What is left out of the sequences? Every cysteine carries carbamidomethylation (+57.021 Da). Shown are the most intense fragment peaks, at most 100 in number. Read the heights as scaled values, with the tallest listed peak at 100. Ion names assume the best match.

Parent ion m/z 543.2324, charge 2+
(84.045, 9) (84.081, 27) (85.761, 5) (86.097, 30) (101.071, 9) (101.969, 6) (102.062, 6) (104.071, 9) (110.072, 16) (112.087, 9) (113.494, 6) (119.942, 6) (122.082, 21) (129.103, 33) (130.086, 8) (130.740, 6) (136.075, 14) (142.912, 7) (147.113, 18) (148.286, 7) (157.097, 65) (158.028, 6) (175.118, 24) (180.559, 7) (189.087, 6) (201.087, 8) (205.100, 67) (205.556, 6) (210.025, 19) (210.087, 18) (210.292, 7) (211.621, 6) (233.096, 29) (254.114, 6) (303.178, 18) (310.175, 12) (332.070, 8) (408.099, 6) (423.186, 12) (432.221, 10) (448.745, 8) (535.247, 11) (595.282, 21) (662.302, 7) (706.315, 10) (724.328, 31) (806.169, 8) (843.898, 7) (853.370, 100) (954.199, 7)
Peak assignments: 175.12: y1 +R, 303.18: y2 +Q, 432.22: y3 +E, 595.28: y4 +Y, 724.33: y5 +E, 853.37: y6 +E, 233.10: b2 +TM, 706.32: y5-H2O, 205.10: a2, 84.05: Imm-E-H2O, 101.07: Imm-Q, 112.09: Imm-R-NH3, 136.08: Imm-Y
Leading candidate: TMEEYEQR
Confidence in the match: very high
Chemical formula: C44H68N12O18S
Calculated monoisotopic mass: 1084.4495 Da
Error: +0.7 ppm
Share of listed intensity explained: 44%
Neutral mass: 1084.450 Da

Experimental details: Proteins were cut into peptides with trypsin. For these measurements the instrument was Q Exactive Plus.